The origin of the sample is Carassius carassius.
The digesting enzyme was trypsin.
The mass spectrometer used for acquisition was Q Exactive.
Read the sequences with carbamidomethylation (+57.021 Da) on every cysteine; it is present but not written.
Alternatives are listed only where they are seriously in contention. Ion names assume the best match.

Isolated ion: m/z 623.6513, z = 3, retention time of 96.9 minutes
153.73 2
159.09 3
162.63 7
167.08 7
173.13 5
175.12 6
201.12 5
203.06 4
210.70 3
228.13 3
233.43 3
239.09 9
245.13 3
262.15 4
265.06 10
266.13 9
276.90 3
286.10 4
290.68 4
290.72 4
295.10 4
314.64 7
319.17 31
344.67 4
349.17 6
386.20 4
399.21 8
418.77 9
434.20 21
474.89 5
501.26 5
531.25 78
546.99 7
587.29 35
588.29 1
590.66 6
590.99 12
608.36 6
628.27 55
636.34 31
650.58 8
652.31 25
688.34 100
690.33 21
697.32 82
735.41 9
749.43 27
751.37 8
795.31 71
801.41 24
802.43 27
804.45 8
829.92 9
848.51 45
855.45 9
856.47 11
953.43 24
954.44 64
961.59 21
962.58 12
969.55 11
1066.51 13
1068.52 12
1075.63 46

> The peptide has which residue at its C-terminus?
Arginine (R).

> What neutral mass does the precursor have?
1867.932 Da [(m/z − 1.00728) × 3].

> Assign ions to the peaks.
- y1 +R, 175.12
- y2 +S, 262.15
- y3 +G, 319.17
- b2 +LS, 201.12
- b6, 636.34
- b7 +L, 749.43
- b8 +V, 848.51
- b9 +L, 961.59
- b10 +N, 1075.63
- y2-NH3, 245.13
- a2, 173.13
- precursor-H3PO4 3+, 590.99

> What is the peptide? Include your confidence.
LSANLHLVLNPS[Phospho]PNGSR [0.99]

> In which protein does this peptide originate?
E3 ubiquitin-protein ligase (LOC113047713, A0A6P6JYY2, Carassius auratus), residues 332 to 348.

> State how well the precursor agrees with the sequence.
Using the theoretical m/z of 623.6508, one obtains an error of +0.8 ppm.

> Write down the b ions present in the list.
b2, b6, b7, b8, b9 and b10.